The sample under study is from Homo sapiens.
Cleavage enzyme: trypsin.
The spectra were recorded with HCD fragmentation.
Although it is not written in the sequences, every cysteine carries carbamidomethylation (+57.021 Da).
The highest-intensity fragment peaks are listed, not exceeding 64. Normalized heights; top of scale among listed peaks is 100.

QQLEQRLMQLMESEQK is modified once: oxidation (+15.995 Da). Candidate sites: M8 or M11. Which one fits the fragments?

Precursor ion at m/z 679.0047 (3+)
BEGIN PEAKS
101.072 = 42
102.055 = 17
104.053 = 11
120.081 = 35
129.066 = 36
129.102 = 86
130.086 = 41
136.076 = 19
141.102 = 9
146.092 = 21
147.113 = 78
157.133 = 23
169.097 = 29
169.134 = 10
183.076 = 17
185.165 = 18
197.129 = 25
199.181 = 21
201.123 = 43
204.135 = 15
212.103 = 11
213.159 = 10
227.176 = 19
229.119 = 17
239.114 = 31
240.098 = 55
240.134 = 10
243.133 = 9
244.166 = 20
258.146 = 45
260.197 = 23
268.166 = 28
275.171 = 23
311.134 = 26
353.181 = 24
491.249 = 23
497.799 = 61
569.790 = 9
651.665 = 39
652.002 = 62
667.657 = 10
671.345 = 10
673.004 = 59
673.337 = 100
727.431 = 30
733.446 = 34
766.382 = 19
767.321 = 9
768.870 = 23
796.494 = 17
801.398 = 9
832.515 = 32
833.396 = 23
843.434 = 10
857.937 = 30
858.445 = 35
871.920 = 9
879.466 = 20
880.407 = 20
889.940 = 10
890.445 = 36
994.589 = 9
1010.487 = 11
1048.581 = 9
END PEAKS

The location is M11: QQLEQRLMQLM[+15.9949]ESEQK. There is a fit between y6 at 767.321 and y7 at 880.407 and M11, and none between y6 at 767.321 and y7 at 880.407 and M8.

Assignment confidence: almost certain
Fragment annotation:
- 101.072: a1
- 102.055: E immonium
- 104.053: M immonium
- 129.102: y1-H2O
- 130.086: y1-NH3
- 147.113: y1
- 239.114: b2-H2O
- 240.098: b2-NH3
- 258.146: y2-NH3
- 275.171: y2
- 353.181: b3-NH3
- 491.249: y4
- 569.790: b9-NH3 2+
- 673.004: precursor-H2O 3+
- 673.337: precursor-H2O 3+ 13C
- 766.382: b6-NH3
- 767.321: y6
- 768.870: y12 2+
- 801.398: y13-CH4SO 2+
- 833.396: y13 2+
- 857.937: y14-CH4SO 2+
- 858.445: y14-CH4SO 2+ 13C
- 871.920: b14-H2O 2+
- 879.466: b7-NH3
- 880.407: y7
- 889.940: y14 2+